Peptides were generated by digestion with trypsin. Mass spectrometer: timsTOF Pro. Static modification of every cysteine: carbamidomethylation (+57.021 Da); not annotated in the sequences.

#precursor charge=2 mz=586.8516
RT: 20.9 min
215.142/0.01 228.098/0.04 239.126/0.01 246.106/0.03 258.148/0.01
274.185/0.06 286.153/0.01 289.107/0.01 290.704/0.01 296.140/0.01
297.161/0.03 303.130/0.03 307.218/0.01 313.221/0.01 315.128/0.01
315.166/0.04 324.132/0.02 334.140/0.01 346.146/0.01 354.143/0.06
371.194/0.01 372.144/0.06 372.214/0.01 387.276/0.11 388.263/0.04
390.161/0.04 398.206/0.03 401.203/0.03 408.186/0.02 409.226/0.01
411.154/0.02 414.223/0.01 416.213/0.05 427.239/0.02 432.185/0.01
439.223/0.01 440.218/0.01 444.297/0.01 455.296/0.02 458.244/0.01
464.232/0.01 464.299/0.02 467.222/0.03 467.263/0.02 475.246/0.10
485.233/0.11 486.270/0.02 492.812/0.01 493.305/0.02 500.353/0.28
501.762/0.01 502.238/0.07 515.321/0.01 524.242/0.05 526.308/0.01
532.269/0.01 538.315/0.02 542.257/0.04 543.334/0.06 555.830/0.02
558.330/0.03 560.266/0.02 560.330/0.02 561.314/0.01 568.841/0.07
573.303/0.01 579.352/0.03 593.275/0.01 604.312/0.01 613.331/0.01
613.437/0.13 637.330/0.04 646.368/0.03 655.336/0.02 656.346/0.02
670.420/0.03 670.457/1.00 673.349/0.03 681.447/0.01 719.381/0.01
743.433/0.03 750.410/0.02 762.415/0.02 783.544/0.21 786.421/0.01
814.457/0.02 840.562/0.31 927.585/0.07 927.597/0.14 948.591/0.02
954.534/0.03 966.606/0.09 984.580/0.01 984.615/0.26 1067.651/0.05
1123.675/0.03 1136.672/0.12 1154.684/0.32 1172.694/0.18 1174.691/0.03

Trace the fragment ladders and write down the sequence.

With a charge of 2+, the precursor at m/z 586.8516 amounts to 1171.689 Da as a neutral molecule.

Starting from water plus a proton (19.018), the y series reads from the C-terminus:
y2 274.185: +255.167 = a gap that may be R + V (this step gives no order)
y4 500.353: +226.168 = possibly L/I + L/I
y5 613.437: +113.084 = L/I
y6 670.457: +57.020 = G
y7 783.544: +113.087 = L/I
y8 840.562: +57.018 = G
y9 927.597: +87.035 = S
y10 984.615: +57.018 = G
Spacing between the final y ion and MH+: 188.08 = a gap that may be G + M, or S + T (this step gives no order)

Reading the b ions from the N-terminus, with a proton (1.007) as the start:
b 246.106: +245.099 = a gap that may be M + N (this step gives no order)
b 390.161: +144.055 = a gap that may be G + S (this step gives no order)
b 560.266: +170.105 = a gap that may be A + V, or G + L/I (this step gives no order)
b 673.349: +113.083 = L/I
b 786.421: +113.072 = L/I
Gap between the last b ion and the whole peptide (MH+, less water): 368.26 = an unread stretch

Between the cleavages of b 786.421 and y 274.185, by the precursor mass: 113.10 = L/I

Reading, N- to C-terminus: <gap 188.08>GSGLGLLL<gap 255.167> (unresolved stretches are given as masses). L stands for leucine or isoleucine, which have the same mass.

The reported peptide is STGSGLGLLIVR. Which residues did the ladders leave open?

- ST: calculated 188.080, observed 188.08
- VR: calculated 255.170, observed 255.167
Calculated mass 1171.692 Da; observed 1171.689 Da.

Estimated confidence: 0.99
Marked peaks:
228.098: b3-H2O
246.106: b3
274.185: y2
303.130: TGSG internal
315.128: b4-H2O
315.166: GSGL internal
372.144: b5-H2O
390.161: b5
455.296: y9-H2O²⁺
464.299: y9²⁺
485.233: b6-H2O
492.812: y10²⁺
500.353: y4
532.269: a7
542.257: b7-H2O
543.334: y11²⁺
560.266: b7
613.437: y5
655.336: b8-H2O
670.457: y6
673.349: b8
783.544: y7
786.421: b9
840.562: y8
927.597: y9
966.606: y10-H2O
984.615: y10
1067.651: y11-H2O
1172.694: precursor